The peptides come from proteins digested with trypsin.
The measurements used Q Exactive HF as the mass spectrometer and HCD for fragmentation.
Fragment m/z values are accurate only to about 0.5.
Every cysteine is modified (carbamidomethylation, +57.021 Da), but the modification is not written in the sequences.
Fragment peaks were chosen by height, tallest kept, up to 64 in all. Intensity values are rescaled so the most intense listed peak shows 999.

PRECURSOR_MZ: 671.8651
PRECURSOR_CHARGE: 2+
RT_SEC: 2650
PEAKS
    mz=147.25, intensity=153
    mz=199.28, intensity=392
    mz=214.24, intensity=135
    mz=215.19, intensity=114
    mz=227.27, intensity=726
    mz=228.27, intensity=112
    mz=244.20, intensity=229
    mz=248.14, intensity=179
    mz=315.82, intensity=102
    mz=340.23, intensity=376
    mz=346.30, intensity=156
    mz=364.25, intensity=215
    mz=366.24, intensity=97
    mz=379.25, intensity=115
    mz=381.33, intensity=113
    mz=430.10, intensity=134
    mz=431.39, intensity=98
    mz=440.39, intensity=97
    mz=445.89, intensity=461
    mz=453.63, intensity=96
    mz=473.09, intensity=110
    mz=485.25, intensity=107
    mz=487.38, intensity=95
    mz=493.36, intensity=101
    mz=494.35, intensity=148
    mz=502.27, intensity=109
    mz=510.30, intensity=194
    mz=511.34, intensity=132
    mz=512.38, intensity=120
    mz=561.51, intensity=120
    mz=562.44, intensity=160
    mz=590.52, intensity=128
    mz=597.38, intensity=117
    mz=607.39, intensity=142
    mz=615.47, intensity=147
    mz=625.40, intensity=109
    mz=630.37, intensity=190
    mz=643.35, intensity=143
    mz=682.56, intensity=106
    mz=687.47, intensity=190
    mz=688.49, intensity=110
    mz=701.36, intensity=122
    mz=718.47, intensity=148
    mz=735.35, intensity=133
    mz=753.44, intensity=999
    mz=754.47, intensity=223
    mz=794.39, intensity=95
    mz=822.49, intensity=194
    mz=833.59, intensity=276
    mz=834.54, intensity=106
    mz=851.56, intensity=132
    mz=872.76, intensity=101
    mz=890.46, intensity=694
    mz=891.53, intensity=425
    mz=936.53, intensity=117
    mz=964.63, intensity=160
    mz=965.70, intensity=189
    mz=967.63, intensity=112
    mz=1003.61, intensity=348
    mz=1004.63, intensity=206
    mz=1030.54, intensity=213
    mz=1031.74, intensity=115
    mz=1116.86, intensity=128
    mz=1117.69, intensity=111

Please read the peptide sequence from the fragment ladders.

The precursor appears at m/z 671.8651 with charge 2+; its neutral mass is 1341.716 Da.

For the y series, read from the C-terminus and start from water plus a proton (19.018):
y1 147.25: +128.23 = K/Q
y2 248.14: +100.89 = T
y3 379.25: +131.11 = M
y4 510.30: +131.05 = M
y5 625.40: +115.10 = D
y ion 753.44: +128.04 = a gap, perhaps K/Q, or A + G
y ion 890.46: +137.02 = H
y ion 1003.61: +113.15 = L/I
Delta (MH+ - last y): 339.11 = an unread stretch

b series | from N-terminus | start H+ (1.007):
b2 227.27: +226.26 = a gap, perhaps E + P, or L/I + L/I
b3 340.23: +112.96 = L/I
b5 590.52: +250.29 = a gap, perhaps H + L/I, or S + Y
b ion 718.47: +127.95 = a gap, perhaps K/Q, or A + G
b ion 833.59: +115.12 = D
b ion 964.63: +131.04 = M
Spacing between the final b ion and MH+ minus water: 360.08 = an unread stretch

From these steps alone: {226.26}LLH{127.95}DMMT(K/Q). L stands for leucine or isoleucine, which have the same mass.

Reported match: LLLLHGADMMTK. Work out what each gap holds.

LL weighs 226.168, for the gap of 226.26.
GA weighs 128.059, for the gap of 127.95.
Calculated mass 1341.715 Da; observed 1341.716 Da.

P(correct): 99%
Assignments: 147.25 = y1, 199.28 = a2, 227.27 = b2, 248.14 = y2, 340.23 = b3, 379.25 = y3, 445.89 = y8++, 510.30 = y4, 562.44 = a5, 590.52 = b5, 607.39 = y5-H2O, 615.47 = y11++, 625.40 = y5, 718.47 = b7, 735.35 = y7-H2O, 753.44 = y7, 754.47 = y7 isotope, 833.59 = b8, 834.54 = b8 isotope, 890.46 = y8, 891.53 = y8 isotope, 964.63 = b9, 1003.61 = y9, 1004.63 = y9 isotope